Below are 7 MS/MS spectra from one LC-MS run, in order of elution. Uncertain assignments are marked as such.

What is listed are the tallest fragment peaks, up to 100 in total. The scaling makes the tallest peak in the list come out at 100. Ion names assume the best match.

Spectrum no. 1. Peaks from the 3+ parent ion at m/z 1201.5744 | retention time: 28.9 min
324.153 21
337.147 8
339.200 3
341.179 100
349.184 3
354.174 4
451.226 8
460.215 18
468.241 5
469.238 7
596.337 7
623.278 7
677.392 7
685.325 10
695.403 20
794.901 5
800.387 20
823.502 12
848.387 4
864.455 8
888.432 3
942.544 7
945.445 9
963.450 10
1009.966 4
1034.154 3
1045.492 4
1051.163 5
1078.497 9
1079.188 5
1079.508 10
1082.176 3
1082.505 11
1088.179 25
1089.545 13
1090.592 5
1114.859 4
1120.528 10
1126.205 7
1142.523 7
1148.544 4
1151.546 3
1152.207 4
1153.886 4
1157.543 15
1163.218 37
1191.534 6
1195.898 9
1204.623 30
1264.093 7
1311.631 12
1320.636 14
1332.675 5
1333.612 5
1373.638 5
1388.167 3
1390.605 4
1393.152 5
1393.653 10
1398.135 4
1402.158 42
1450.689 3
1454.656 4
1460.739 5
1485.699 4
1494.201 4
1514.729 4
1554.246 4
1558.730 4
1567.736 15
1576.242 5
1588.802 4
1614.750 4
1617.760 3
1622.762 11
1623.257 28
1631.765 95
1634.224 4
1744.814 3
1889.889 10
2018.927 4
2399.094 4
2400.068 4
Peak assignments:
y3: 341.179
y4: 469.238
y7: 800.387
y8: 963.450
y23++: 1390.605
y24++: 1454.656
b3: 339.200
b4: 468.241
b5: 596.337
b6: 695.403
b7: 823.502
b10: 1204.623
b11: 1332.675
b12: 1460.739
b13: 1588.802
b13++: 794.901
b16: 1889.889
b16++: 945.445
b17: 2018.927
b17++: 1009.966
b18++: 1078.497
b19++: 1142.523
b20: 2399.094
b21++: 1264.093
b22++: 1320.636
b23++: 1402.158
b24++: 1450.689
b25++: 1494.201
b26++: 1567.736
b27++: 1631.765
y3-NH3: 324.153
y4-H2O: 451.226
y6-H2O: 685.325
b6-H2O: 677.392
b8-H2O: 942.544
b20-NH3++: 1191.534
b22-H2O++: 1311.631
b23-H2O++: 1393.152
b23-NH3++: 1393.653
b25-NH3++: 1485.699
b26-H2O++: 1558.730
b27-H2O++: 1622.762
b27-NH3++: 1623.257
prec-NH3+++: 1195.898
QPQ internal: 354.174
PSFQ internal: 460.215
ID: (pyro)-QKVEKVKHEDQQQGEDEHQDKIYPSFQPQP [0.99]
Precursor error: -1.7 ppm

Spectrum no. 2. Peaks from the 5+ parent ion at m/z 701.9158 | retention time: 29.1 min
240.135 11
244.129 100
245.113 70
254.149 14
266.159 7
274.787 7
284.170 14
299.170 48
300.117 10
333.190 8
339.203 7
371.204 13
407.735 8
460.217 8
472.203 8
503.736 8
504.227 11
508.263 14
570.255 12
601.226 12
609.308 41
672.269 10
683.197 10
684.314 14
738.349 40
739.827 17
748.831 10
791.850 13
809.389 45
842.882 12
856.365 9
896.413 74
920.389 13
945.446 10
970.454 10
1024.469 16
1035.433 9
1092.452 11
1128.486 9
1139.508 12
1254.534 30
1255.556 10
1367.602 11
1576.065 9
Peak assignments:
y2: 284.170
y3: 371.204
y4: 508.263
y5: 609.308
y6: 738.349
y7: 809.389
y8: 896.413
y9: 1024.469
y10: 1139.508
y10++: 570.255
y11: 1254.534
y12: 1367.602
y12++: 684.314
y14++: 791.850
b3: 299.170
y2-H2O: 266.159
y9-H2O++: 503.736
y9-NH3++: 504.227
y13-NH3++: 739.827
KD internal: 244.129
PSD internal: 300.117
QLDD internal: 472.203
PSDWD internal: 601.226
ID: LNAPSDWDSRGKDSYETSQLDDQSAETHSHK with an M+1 precursor [0.90]

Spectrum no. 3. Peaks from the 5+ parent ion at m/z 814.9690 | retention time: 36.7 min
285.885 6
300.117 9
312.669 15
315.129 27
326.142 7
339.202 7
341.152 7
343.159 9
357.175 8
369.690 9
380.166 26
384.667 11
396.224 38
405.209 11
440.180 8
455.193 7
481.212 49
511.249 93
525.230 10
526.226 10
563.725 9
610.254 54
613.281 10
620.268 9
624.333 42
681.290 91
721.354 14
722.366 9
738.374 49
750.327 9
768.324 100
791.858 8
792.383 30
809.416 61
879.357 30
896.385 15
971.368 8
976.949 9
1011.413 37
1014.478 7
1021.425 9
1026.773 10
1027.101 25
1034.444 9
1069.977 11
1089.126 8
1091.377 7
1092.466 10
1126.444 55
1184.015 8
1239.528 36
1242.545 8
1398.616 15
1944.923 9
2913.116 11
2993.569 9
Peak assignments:
y3: 380.166
y4: 481.212
y5: 610.254
y6: 681.290
y6++: 341.152
y7: 768.324
y7++: 384.667
y8: 896.385
y9: 1011.413
y10: 1126.444
y10++: 563.725
y11: 1239.528
y11++: 620.268
y27+++: 1026.773
y7-H2O: 750.327
y8-NH3: 879.357
y8-NH3++: 440.180
PSD internal: 300.117
AQD internal: 315.129
DLN internal: 343.159
QDL internal: 357.175
PVAQ internal: 396.224
PVAQD internal: 511.249
PVAQDL internal: 624.333
y27+++ isotope: 1027.101
ID: AIPVAQDLNAPSDWDSRGKDSYETSQLDDQSAETHSH [0.85]; alternatively AIPVAQDNLAPSDWDSRGKDSYETSQLDDQSAETHSH [0.05]
The peaks leave doubt about the order of one residue pair.
Precursor error: -1.9 ppm

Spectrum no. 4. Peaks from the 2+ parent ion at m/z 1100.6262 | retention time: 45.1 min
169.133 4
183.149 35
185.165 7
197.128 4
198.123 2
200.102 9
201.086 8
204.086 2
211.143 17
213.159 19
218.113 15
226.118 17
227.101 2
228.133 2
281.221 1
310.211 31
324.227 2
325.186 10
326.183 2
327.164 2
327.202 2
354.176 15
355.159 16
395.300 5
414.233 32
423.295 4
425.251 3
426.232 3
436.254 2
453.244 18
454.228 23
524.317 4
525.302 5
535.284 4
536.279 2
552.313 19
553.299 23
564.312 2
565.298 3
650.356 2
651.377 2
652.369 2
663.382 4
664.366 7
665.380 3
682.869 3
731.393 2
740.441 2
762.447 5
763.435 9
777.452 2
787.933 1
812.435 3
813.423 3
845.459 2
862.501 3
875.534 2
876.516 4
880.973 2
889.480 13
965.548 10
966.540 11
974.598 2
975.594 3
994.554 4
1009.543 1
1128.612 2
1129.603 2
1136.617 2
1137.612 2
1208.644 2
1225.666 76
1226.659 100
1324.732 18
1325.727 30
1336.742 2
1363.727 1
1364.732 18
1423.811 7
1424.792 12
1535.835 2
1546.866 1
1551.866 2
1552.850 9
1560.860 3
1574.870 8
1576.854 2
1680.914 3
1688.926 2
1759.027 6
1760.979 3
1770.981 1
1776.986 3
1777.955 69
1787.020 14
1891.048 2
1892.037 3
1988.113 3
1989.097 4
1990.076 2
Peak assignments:
y2: 218.113
y4: 414.233
y7: 740.441
y9: 965.548
y10: 1128.612
y11: 1225.666
y12: 1324.732
y13: 1423.811
y14: 1552.850
y15: 1680.914
y16: 1777.955
y16++: 889.480
y17: 1891.048
y18++: 994.554
b2: 213.159
b3: 310.211
b4: 423.295
b7: 777.452
b8: 876.516
b9: 975.594
b16: 1787.020
y2-H2O: 200.102
y2-NH3: 201.086
y11-NH3: 1208.644
y16-NH3++: 880.973
a2: 185.165
a4: 395.300
a16: 1759.027
VP-CO internal: 169.133
LP-CO internal: 183.149
VP internal: 197.128
PQ-CO internal: 198.123
LP internal: 211.143
PQ internal: 226.118
VQ internal: 228.133
LPI internal: 324.227
PVQ internal: 325.186
PQQ(deam) internal: 355.159
PIPQ internal: 436.254
PQQ(deam)V internal: 454.228
PQQ(deam)VV internal: 553.299
PIPQQ(deam) internal: 565.298
PIPQQ(deam)V internal: 664.366
y11 isotope: 1226.659
y17 isotope: 1892.037
ID: VLPIPQQ(deam)VVPYPQRAVPVQA [0.80]; alternatively VLPIPQ(deam)QVVPYPQRAVPVQA [0.15]
Too few site-determining ions to place the modification firmly.

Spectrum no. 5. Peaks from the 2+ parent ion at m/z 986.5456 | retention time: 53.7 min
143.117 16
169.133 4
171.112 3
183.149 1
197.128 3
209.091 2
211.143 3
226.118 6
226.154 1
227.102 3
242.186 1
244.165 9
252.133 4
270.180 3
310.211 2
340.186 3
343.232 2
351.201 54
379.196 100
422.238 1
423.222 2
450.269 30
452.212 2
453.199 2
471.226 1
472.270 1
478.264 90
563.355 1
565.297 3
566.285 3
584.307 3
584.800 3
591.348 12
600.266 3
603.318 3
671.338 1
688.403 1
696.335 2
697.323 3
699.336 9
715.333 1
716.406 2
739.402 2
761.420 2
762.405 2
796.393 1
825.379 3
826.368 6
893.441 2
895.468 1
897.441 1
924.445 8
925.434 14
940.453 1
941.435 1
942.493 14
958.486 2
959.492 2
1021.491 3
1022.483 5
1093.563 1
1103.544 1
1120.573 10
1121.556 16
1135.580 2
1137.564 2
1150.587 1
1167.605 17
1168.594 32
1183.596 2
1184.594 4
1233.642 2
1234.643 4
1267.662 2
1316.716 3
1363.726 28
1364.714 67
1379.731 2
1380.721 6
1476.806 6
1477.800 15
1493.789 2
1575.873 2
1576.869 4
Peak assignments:
y2: 244.165
y3: 343.232
y4: 472.270
y5: 603.318
y8: 942.493
y10: 1167.605
y10++: 584.307
y12: 1363.726
y13: 1476.806
y14: 1575.873
b2: 227.102
y2-H2O: 226.154
y10-NH3: 1150.587
b2-H2O: 209.091
b4-H2O: 379.196
b5-H2O: 478.264
b6-H2O: 591.348
b7-H2O: 688.403
AV-CO internal: 143.117
PV-CO internal: 169.133
AV internal: 171.112
LP-CO internal: 183.149
PV internal: 197.128
LP internal: 211.143
PQ internal: 226.118
AVV internal: 270.180
VLP internal: 310.211
PEI internal: 340.186
PVPQ internal: 422.238
PQPE internal: 452.212
PEIM internal: 471.226
PQPEI internal: 565.297
PEIME internal: 600.266
PQPEIM internal: 696.335
PEIMEV internal: 699.336
y14 isotope: 1576.869
ID: Q(deam)PAVVLPVPQPEIMEVPK [0.60]; alternatively QPAVVLPVPQ(deam)PEIMEVPK [0.35]
Too few site-determining ions to place the modification firmly.

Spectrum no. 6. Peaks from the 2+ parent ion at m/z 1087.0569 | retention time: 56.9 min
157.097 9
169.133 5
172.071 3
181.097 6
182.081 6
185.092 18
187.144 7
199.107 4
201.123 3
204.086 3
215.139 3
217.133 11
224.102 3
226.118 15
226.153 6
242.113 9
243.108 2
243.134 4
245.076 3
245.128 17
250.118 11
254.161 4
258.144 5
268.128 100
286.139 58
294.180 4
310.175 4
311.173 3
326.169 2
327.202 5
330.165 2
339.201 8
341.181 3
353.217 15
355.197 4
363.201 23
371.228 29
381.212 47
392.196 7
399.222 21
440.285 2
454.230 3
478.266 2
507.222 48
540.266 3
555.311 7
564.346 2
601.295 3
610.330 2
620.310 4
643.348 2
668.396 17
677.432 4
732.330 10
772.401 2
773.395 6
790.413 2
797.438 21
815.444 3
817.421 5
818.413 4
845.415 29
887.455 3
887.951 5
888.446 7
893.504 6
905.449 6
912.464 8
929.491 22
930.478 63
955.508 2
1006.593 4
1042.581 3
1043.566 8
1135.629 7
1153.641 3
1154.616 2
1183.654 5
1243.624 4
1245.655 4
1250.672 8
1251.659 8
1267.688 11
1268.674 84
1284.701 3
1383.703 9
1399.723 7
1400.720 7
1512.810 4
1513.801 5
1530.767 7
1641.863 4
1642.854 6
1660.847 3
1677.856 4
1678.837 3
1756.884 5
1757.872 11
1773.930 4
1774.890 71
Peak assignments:
y8: 930.478
y9: 1043.566
y11: 1268.674
y12: 1383.703
y13: 1530.767
y14: 1677.856
y15: 1774.890
y15++: 887.951
b2: 185.092
b3: 286.139
b4: 399.222
b6: 643.348
b7: 790.413
b8: 905.449
b11: 1243.624
y2-H2O: 245.076
y8-H2O: 912.464
y10-NH3: 1154.616
y11-H2O: 1250.672
y11-NH3: 1251.659
y15-H2O: 1756.884
y15-NH3: 1757.872
b3-H2O: 268.128
b4-H2O: 381.212
b5-H2O: 478.266
b7-H2O: 772.401
a2: 157.097
a3: 258.144
a4: 371.228
PT-H2O internal: 181.097
TI-CO internal: 187.144
PT internal: 199.107
TI internal: 215.139
PF-CO internal: 217.133
PQ internal: 226.118
PK internal: 226.153
LE internal: 243.134
PF internal: 245.128
LTD internal: 330.165
PQI internal: 339.201
PFF internal: 392.196
PKLT internal: 440.285
DPQI internal: 454.230
PFFD internal: 507.222
PKLTD internal: 555.311
PQIPK internal: 564.346
PKLTDL internal: 668.396
PQIPKL internal: 677.432
PFFDPQ internal: 732.330
y15++ isotope: 888.446
ID: SPTIPFFDPQIPKLTDLEN(deam) [0.99]
Precursor error: +0.1 ppm

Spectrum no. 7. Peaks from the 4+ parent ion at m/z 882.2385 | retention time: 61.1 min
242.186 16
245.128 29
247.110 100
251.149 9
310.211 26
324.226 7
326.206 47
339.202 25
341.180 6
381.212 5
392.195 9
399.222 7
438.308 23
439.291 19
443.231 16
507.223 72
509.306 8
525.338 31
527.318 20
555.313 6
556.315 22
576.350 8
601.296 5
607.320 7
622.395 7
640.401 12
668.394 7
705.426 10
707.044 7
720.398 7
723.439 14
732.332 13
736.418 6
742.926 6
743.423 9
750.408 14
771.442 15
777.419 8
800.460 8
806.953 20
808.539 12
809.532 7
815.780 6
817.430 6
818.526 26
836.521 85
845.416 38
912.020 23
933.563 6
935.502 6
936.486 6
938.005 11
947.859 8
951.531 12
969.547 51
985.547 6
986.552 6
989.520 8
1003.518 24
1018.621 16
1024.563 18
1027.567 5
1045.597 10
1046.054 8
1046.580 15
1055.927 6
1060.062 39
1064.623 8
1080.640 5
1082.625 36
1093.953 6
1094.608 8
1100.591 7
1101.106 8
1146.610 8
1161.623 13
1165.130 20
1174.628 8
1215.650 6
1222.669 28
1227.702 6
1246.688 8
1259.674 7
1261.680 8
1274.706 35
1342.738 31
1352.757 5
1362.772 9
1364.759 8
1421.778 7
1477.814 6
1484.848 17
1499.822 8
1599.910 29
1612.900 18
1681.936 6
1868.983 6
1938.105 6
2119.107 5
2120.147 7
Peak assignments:
y3: 326.206
y4: 439.291
y5: 576.350
y9: 1045.597
y11: 1261.680
y14: 1599.910
y14++: 800.460
y17: 1938.105
y19++: 1100.591
y21++: 1222.669
y25++: 1421.778
y29+++: 1093.953
b2: 247.110
b4: 443.231
b5: 556.315
b7: 771.442
b9: 969.547
b10: 1082.625
y13-H2O: 1484.848
y13-H2O++: 742.926
y13-NH3++: 743.423
y16-H2O++: 912.020
y20-H2O++: 1165.130
b9-H2O: 951.531
b10-H2O: 1064.623
PVL internal: 310.211
LPL internal: 324.226
PQI internal: 339.202
PFF internal: 392.195
SPTI internal: 399.222
PVLK internal: 438.308
PFFD internal: 507.223
PVLKS internal: 525.338
PKLTD internal: 555.313
PVLKSP internal: 622.395
PKLTDL internal: 668.394
PFFDPQ internal: 732.332
ID: VM(ox)PVLKSPTIPFFDPQIPKLTDLENLHLPLP [0.99]
Precursor error: -3.1 ppm

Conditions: The sample was prepared from Homo sapiens. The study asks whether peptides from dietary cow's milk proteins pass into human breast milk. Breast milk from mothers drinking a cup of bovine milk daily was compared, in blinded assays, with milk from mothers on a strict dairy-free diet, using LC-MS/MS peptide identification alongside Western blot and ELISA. The sample: material: breast milk. Precursor fragmentation: HCD.